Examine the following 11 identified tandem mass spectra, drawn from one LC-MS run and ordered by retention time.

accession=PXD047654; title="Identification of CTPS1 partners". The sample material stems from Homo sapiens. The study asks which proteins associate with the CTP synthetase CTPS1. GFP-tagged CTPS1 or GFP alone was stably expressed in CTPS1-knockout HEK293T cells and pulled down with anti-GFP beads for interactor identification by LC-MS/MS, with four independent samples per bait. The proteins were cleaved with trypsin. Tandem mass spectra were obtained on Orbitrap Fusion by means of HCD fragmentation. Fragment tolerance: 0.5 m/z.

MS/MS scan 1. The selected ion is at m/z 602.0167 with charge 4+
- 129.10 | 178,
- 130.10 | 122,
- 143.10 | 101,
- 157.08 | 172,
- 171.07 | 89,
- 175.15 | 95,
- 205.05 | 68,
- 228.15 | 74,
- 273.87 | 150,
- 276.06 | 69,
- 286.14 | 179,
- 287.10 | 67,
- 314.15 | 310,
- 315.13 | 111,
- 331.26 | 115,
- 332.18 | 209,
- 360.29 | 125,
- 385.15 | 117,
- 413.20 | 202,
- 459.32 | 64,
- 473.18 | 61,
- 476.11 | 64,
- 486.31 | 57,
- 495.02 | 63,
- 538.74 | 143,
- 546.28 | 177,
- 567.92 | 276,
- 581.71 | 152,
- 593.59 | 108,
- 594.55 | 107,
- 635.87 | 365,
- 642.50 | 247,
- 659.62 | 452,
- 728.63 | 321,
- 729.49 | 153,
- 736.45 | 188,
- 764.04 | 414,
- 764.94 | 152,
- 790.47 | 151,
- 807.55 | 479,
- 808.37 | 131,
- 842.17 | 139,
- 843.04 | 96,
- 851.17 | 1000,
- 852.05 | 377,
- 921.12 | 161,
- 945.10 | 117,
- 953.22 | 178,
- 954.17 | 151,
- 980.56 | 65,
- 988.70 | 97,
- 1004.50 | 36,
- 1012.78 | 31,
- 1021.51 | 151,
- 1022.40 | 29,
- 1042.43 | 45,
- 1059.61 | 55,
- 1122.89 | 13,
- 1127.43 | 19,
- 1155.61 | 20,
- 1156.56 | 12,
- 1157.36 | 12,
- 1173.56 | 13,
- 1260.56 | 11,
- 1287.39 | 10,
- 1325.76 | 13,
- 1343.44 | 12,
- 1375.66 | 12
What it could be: {"GLDIFSAFSSMESTMVYSCSSR": 0.85}
Ion assignments: y15++ at 851.17; b14-H2O++ at 728.63; y3-NH3 at 332.18; b3 at 286.14; b5 at 546.28; y1-H2O at 157.08; b5++ at 273.87; y3-H2O at 331.26; a2 at 143.10; y1 at 175.15; b2 at 171.07

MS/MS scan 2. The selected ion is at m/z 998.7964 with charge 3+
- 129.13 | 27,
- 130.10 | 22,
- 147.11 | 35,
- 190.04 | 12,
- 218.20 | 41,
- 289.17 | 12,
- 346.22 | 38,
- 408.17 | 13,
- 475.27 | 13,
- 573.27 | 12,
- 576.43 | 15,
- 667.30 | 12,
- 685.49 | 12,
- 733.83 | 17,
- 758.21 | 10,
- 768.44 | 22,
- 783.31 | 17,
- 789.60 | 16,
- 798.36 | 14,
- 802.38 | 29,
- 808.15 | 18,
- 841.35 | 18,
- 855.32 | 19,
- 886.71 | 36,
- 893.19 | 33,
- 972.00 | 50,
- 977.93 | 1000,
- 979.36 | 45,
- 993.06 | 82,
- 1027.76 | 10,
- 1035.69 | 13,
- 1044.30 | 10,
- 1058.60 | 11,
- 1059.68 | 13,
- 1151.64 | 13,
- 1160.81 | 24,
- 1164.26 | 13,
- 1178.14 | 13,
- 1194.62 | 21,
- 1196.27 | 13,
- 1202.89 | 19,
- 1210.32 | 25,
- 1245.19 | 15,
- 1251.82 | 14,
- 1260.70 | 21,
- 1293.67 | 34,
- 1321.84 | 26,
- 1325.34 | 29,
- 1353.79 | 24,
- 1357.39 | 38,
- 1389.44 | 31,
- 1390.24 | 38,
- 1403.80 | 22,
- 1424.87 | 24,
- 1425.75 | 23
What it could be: {"(+42.01)-M(+15.99)ENGTGPYGEERPREVQETTVTEGAAK": 0.99}
Ion assignments: parent-H2O+++ at 993.06; y2 at 218.20; y4 at 346.22; y16++ at 886.71; y1 at 147.11; b25++ at 1389.44; b23++ at 1325.34; y22+++ at 802.38; y1-H2O at 129.13; b21++ at 1210.32; b24++ at 1353.79; b26++ at 1424.87; b20++ at 1160.81; b22++ at 1260.70

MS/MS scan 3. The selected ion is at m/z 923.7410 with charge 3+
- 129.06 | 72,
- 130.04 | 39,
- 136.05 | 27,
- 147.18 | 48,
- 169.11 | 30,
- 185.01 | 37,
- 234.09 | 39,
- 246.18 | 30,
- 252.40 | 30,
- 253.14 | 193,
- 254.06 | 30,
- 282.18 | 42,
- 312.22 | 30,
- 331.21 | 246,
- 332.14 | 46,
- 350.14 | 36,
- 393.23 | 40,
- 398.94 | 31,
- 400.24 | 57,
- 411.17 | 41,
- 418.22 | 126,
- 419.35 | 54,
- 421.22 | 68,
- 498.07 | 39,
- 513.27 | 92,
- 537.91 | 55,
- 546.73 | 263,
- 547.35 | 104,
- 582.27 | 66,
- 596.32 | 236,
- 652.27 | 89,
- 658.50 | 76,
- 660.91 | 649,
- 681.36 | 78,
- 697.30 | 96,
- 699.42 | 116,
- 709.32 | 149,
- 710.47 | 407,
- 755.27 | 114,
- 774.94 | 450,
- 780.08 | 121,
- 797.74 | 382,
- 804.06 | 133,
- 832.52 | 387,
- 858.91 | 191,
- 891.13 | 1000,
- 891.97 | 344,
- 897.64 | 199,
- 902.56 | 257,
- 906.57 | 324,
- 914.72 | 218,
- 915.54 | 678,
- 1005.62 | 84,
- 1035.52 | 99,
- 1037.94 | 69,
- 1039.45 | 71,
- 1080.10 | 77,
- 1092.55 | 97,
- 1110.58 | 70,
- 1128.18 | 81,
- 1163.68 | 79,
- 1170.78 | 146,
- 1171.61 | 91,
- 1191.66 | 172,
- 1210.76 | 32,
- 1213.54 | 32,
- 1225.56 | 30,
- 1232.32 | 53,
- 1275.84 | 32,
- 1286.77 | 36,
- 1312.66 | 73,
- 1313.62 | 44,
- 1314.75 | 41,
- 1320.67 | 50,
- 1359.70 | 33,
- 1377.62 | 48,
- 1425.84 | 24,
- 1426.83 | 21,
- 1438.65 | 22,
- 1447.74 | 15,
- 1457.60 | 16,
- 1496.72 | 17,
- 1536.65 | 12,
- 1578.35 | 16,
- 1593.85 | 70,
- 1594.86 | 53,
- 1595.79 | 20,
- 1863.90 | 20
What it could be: {"EEENKSSSEGGDAGNDTRNTTSDLQK": 0.85}
Ion assignments: b8 at 891.13; b13++ at 660.91; b24+++ at 832.52; b8 isotope at 891.97; y8 at 906.57; y23++ or b23++ at 1191.66; b7 at 804.06; y12++ at 697.30; y10++ at 582.27; b12-NH3 at 1232.32; y25++ at 1320.67

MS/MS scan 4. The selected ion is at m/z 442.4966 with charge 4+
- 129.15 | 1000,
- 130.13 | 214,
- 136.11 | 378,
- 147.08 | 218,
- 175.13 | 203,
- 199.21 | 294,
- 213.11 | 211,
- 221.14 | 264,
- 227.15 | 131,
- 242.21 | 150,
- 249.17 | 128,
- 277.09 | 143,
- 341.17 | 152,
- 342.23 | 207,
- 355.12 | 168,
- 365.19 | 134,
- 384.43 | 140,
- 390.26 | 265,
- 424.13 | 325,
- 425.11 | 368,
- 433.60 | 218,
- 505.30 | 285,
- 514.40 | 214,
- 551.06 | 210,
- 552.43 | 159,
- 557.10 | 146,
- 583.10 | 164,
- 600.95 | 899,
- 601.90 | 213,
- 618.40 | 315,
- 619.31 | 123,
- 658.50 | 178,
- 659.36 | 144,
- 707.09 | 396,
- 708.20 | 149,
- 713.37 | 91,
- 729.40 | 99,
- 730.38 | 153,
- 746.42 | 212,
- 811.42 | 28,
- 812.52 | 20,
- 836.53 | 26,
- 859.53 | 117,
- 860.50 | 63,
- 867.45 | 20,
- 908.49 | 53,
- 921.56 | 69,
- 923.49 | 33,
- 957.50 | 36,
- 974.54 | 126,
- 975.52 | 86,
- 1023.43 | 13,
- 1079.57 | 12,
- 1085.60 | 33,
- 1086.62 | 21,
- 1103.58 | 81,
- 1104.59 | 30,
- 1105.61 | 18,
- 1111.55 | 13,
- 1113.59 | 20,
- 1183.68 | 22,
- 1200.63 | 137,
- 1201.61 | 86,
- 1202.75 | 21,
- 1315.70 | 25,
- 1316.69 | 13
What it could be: {"IIKPDPEDLQLDKSR": 0.99}
Ion assignments: y10++ at 600.95; y12++ at 707.09; y5 at 618.40; a2 at 199.21; y4 at 505.30; y3 at 390.26; y13+++ at 514.40; y6 at 746.42; y1 at 175.13; y11++ at 658.50; y9++ at 552.43; y10 at 1200.63; b2 at 227.15; y8 at 974.54; y5 isotope at 619.31; y7 at 859.53; y6-NH3 at 729.40; y8 isotope at 975.52; y10 isotope at 1201.61; y9 at 1103.58; y7 isotope at 860.50; b8 at 908.49; y8-NH3 at 957.50; y9-H2O at 1085.60; y9 isotope at 1104.59; y11 at 1315.70; y10-NH3 at 1183.68; y9-H2O isotope at 1086.62; y11 isotope at 1316.69

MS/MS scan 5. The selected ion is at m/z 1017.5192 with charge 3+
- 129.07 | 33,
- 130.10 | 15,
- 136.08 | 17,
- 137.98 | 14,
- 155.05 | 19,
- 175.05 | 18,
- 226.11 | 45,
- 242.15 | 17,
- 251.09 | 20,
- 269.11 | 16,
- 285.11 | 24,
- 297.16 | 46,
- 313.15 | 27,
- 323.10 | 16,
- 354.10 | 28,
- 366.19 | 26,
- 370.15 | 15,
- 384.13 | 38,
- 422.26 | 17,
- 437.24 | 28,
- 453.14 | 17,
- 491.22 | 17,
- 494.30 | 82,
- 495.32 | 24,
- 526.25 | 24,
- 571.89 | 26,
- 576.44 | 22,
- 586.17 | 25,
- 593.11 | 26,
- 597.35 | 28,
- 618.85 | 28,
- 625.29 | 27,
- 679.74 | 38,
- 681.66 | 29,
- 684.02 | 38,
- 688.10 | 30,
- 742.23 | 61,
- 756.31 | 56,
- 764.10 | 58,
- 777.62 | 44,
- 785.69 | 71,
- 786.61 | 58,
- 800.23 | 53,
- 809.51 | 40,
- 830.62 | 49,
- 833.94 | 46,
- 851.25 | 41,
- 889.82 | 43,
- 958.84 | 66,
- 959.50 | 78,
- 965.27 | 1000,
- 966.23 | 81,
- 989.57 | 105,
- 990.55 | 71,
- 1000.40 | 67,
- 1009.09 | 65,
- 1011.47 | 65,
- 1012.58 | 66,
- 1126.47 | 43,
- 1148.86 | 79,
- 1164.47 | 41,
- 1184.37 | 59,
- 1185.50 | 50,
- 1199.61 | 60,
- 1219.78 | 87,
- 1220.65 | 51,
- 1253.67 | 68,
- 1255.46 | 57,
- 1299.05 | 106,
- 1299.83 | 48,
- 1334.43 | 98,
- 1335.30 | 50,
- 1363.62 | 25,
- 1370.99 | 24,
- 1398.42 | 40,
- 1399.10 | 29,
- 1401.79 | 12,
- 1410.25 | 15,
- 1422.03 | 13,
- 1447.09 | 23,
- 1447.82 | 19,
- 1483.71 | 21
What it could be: {"SAPGAASAAAALKQLGDSPAEDKSSFKPYSK": 0.90}
Ion assignments: y29+++ at 965.27; y25++ at 1299.05; y26++ at 1334.43; y23++ at 1219.78; y4 at 494.30; y21++ at 1148.86; y22++ at 1184.37; y28++ at 1398.42; b5 at 384.13; b6-H2O at 437.24; b4 at 313.15; b5-H2O at 366.19; y4 isotope at 495.32; y13 at 1483.71; imm. Y at 136.08

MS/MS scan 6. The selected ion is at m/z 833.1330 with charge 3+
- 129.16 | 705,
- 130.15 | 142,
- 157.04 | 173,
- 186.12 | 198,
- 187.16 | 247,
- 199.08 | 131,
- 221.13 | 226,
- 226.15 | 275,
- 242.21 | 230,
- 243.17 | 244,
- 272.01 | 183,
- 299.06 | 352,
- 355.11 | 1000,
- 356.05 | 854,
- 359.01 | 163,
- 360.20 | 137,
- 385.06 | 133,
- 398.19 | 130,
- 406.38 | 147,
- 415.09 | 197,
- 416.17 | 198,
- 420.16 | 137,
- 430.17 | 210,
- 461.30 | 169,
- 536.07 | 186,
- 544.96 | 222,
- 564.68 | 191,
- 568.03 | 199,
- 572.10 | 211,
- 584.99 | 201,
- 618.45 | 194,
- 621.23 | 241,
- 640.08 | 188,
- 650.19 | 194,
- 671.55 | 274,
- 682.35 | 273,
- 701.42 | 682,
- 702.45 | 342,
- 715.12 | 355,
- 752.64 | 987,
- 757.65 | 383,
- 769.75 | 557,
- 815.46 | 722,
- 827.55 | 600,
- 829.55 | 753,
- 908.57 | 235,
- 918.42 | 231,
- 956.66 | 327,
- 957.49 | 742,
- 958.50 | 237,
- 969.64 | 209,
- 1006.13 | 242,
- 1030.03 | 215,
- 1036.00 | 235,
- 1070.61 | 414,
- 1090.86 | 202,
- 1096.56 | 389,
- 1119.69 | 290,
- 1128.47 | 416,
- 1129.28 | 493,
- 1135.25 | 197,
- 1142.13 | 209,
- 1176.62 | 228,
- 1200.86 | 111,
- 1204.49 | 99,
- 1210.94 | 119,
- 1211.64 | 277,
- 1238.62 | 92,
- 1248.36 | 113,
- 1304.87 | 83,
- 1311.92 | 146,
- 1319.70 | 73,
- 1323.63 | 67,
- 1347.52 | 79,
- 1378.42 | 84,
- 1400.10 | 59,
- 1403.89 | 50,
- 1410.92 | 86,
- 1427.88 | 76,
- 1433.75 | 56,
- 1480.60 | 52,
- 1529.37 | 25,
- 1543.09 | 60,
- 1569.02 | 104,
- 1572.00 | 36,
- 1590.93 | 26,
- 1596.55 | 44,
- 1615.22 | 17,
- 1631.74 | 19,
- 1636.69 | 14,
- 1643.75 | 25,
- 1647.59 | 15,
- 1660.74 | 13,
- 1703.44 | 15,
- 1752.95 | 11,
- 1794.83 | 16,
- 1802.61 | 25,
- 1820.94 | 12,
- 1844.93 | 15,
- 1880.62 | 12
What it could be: {"KNPM(+15.99)VETLGTVLQLKQPLNTTR": 0.99}
Ion assignments: y20+++ at 752.64; y7 at 829.55; y8 at 957.49; y6 at 701.42; y20++ at 1128.47; y9 at 1070.61; y6 isotope at 702.45; y17++ at 956.66; b2-NH3 at 226.15; b2 at 243.17; y18++ at 1006.13; y21-NH3++ or y21-H2O++ at 1176.62; b11-H2O++ at 584.99; b12++ at 650.19; y9++ at 536.07; y1-H2O at 157.04; y14 at 1569.02; y12 at 1410.92; b13 at 1427.88

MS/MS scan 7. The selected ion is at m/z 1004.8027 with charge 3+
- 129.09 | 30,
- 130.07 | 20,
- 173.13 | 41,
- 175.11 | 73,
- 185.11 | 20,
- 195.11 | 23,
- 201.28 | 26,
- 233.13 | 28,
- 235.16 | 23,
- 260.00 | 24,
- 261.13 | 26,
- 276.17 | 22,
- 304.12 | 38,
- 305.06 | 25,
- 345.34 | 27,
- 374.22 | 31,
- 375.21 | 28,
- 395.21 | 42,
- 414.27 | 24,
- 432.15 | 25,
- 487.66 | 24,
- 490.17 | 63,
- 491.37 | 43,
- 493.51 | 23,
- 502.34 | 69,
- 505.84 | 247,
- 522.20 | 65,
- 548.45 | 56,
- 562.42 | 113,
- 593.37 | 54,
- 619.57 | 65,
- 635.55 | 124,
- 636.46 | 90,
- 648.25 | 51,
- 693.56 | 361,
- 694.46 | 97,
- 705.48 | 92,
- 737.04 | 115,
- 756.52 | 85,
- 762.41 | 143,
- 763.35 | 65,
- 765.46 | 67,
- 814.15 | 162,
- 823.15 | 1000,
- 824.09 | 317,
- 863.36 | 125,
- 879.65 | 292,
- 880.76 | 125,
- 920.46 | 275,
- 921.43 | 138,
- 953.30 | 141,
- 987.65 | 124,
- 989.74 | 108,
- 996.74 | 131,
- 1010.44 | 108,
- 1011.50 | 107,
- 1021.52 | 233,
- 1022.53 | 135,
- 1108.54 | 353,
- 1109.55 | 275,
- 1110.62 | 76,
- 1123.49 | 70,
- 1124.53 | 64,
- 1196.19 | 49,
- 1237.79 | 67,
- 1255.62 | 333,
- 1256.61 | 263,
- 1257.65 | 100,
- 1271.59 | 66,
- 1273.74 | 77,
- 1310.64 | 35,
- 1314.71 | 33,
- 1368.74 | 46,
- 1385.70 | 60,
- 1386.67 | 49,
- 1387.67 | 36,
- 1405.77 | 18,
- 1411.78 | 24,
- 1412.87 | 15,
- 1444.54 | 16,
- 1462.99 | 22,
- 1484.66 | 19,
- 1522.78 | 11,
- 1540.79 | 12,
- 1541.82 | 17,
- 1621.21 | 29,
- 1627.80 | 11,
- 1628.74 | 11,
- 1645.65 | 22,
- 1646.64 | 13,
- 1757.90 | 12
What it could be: {"SLGHSRGEADLFDSGDIFSTGTGSQSVER": 0.99}
Ion assignments: b16++ at 823.15; b13++ at 693.56; y11 at 1108.54; y12 at 1255.62; b17++ at 879.65; y11 isotope at 1109.55; y9 at 920.46; y12 isotope at 1256.61; b10++ at 505.84; y10 at 1021.52; b16-H2O++ or y16++ at 814.15; y7 at 762.41; b18++ at 953.30; y9 isotope at 921.43; y10 isotope at 1022.53; b19++ at 996.74; y8 at 863.36; b19-H2O++ at 987.65; b14++ at 737.04; b11++ at 562.42; b10 at 1010.44; y6 at 705.48; b15-H2O++ at 756.52; y1 at 175.11; b11 at 1123.49; b15++ at 765.46; y7 isotope at 763.35; y4 at 490.17; b13 at 1385.70; b13 isotope at 1386.67; y13 at 1368.74; b4 at 395.21; a2 at 173.13; y2 at 304.12; b2 at 201.28; y8++ at 432.15; y15 at 1540.79; b17 at 1757.90; y16 isotope at 1628.74; y16 at 1627.80

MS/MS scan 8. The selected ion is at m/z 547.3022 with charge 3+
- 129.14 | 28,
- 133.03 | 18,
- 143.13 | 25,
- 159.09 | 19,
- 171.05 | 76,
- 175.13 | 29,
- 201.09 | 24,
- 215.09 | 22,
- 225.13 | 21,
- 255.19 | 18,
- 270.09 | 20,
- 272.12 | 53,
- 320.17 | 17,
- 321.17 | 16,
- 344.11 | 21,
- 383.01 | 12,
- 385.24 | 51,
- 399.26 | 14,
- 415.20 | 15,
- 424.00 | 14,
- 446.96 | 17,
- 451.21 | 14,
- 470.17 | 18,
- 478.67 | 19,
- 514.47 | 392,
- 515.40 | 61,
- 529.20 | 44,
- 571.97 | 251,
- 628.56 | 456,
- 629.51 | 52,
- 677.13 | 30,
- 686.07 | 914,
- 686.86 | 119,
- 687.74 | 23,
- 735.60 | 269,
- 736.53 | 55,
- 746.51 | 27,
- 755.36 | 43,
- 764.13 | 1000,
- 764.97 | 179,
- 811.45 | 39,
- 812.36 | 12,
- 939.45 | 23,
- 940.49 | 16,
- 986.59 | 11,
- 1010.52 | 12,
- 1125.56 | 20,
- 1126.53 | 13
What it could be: {"LGVDLDAQTWRIPR": 0.99}
Ion assignments: y13++ at 764.13; y11++ at 686.07; y10++ or b11++ at 628.56; y8++ at 514.47; y12++ at 735.60; y9++ at 571.97; b2 at 171.05; y2 at 272.12; y6-NH3 at 811.45; y1 at 175.13; a2 at 143.13; y7-NH3 at 939.45; imm. W at 159.09; y7-NH3 isotope at 940.49

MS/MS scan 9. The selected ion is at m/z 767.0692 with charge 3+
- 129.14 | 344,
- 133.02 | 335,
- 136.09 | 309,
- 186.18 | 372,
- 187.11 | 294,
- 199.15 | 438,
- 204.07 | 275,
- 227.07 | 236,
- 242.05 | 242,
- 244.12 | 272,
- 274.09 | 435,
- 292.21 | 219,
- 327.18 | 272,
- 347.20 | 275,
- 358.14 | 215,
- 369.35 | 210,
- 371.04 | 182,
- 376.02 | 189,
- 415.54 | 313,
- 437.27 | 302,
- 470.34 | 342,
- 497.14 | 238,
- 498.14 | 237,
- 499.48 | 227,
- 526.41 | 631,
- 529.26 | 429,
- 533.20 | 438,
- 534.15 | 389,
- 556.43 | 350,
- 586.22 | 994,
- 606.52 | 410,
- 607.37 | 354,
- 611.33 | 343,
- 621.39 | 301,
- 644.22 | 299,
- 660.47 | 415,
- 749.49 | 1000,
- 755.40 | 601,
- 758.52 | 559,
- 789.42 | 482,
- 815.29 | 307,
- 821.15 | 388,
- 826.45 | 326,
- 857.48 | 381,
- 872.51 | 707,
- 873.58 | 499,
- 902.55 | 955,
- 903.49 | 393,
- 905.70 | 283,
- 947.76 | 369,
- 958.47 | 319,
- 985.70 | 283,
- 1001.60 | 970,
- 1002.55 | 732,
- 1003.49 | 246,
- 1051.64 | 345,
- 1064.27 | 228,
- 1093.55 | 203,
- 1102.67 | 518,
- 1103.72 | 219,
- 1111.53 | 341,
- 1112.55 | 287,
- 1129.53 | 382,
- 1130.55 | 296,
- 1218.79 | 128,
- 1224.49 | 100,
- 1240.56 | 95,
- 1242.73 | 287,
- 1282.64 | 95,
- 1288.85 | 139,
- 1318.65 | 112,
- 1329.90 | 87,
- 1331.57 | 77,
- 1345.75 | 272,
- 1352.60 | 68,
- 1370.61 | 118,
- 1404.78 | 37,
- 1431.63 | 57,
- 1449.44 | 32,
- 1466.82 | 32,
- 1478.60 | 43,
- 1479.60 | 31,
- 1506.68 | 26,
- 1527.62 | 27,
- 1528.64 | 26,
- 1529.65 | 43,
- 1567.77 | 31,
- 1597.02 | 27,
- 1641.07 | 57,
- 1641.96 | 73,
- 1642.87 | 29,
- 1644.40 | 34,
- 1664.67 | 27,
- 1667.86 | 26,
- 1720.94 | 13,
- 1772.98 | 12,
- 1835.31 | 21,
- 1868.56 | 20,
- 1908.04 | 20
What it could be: {"QQSQTSIGQVIQEGGEDRLIL": 0.90}
Ion assignments: b11++ at 586.22; y9 at 1001.60; y9 isotope at 1002.55; y8 at 872.51; b7-H2O at 755.40; y6 at 758.52; y8 isotope at 873.58; b10++ at 529.26; b6 at 660.47; y10 at 1129.53; b9 at 958.47; y10 isotope at 1130.55; y11 at 1242.73; y17-H2O++ at 905.70; b3-NH3 at 327.18; b14-H2O at 1466.82

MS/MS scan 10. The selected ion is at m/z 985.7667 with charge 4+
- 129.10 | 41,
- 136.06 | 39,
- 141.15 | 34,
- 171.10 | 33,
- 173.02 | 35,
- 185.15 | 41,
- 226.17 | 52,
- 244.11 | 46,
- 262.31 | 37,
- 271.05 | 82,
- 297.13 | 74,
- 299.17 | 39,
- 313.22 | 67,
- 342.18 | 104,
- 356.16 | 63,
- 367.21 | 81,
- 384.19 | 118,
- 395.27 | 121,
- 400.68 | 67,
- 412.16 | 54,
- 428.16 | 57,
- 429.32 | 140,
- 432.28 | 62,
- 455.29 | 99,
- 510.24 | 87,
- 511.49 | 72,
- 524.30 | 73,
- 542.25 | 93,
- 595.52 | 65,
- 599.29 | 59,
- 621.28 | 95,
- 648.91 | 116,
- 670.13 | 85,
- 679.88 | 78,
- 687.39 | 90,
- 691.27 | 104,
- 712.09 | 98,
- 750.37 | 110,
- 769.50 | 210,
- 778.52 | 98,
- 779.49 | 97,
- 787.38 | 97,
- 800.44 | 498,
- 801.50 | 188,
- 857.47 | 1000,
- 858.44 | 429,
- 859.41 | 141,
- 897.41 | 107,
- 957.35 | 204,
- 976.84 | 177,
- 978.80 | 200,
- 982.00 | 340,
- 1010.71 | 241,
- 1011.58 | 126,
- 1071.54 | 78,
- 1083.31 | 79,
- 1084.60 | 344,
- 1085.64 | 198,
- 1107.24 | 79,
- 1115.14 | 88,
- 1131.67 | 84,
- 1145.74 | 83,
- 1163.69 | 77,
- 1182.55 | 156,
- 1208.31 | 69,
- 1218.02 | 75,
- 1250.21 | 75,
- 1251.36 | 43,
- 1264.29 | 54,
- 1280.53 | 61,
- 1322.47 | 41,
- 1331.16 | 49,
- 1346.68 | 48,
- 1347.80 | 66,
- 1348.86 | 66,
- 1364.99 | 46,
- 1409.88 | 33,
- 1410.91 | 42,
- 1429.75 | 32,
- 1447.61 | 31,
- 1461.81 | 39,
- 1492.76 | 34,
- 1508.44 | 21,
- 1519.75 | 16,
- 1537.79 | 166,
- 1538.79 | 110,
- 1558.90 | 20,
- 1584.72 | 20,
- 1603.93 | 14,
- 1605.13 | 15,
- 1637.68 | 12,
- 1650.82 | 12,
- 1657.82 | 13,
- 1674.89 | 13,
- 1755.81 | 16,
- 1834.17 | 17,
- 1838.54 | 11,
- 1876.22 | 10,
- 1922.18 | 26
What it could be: {"AAQALSVQDKGLGGLQPAQSPPLSPEDSLGAVGPASLEQR": 0.90}
Ion assignments: y8 at 857.47; y7 at 800.44; y8 isotope at 858.44; y11 at 1084.60; y20++ at 1010.71; b8 or b16++ at 769.50; y11 isotope at 1085.64; y7 isotope at 801.50; b16 at 1537.79; b12 at 1182.55; y8++ at 429.32; b14++ at 648.91; b16 isotope at 1538.79; b4 at 342.18; b5 at 455.29; b6 at 542.25; b3 at 271.05; b6-H2O at 524.30; y7++ at 400.68; y3 at 432.28; y12++ at 599.29; b31++ at 1492.76; b15 at 1409.88

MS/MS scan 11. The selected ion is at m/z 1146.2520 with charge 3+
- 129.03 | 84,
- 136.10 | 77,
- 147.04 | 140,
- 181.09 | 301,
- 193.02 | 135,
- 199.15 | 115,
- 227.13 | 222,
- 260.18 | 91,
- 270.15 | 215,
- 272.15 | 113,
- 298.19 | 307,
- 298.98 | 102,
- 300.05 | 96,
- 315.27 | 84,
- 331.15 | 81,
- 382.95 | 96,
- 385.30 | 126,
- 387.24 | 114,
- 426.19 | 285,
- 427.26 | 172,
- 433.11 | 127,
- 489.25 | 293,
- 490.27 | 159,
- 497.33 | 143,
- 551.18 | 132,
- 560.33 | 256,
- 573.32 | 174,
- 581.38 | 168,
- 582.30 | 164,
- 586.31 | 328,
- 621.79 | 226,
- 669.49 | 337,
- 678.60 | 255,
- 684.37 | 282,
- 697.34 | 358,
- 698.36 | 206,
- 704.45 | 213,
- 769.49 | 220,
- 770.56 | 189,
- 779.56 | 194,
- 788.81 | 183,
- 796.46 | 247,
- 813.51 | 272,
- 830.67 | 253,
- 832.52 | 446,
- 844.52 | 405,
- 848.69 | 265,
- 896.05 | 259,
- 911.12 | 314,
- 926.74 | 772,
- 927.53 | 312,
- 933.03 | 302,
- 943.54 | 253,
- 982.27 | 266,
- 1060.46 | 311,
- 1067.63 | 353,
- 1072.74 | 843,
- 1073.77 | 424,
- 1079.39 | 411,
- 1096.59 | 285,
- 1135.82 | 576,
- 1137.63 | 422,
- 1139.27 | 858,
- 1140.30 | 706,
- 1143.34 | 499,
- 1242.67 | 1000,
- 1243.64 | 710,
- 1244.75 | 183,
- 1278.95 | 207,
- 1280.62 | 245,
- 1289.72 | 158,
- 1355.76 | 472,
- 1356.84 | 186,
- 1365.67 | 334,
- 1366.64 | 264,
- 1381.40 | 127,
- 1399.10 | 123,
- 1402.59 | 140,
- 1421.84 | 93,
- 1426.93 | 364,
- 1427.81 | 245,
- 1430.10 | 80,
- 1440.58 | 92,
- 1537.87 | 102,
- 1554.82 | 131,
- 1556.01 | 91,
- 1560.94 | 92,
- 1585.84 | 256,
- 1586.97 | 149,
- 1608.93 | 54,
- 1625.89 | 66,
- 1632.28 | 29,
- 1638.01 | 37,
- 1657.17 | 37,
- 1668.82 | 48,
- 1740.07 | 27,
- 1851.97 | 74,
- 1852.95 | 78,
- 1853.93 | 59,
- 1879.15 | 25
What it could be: {"GYPGDYTKGVEITGFPEAQALGLEVFHAGTALK": 0.99}
Ion assignments: y12 at 1242.67; y10 at 1072.74; y18++ at 926.74; y12 isotope at 1243.64; y22++ at 1135.82; y13 at 1355.76; y10 isotope at 1073.77; y21++ at 1079.39; y8 at 844.52; y14 at 1426.93; y7 at 697.34; b18-H2O++ at 933.03; y5 at 489.25; y16++ at 813.51; b15 at 1585.84; y6 at 560.33; y13++ at 678.60; y9 at 943.54; b12 at 1280.62; y14 isotope at 1427.81; y12++ at 621.79; y7 isotope at 698.36; y13 isotope at 1356.84; b15 isotope at 1586.97; y1 at 147.04; a2 at 193.02; y15 at 1554.82; y15-NH3 at 1537.87; y2 at 260.18; y15 isotope at 1556.01; y1-H2O at 129.03; y3 at 331.15; y18 isotope at 1852.95; imm. Y at 136.10; y18 at 1851.97; y16 at 1625.89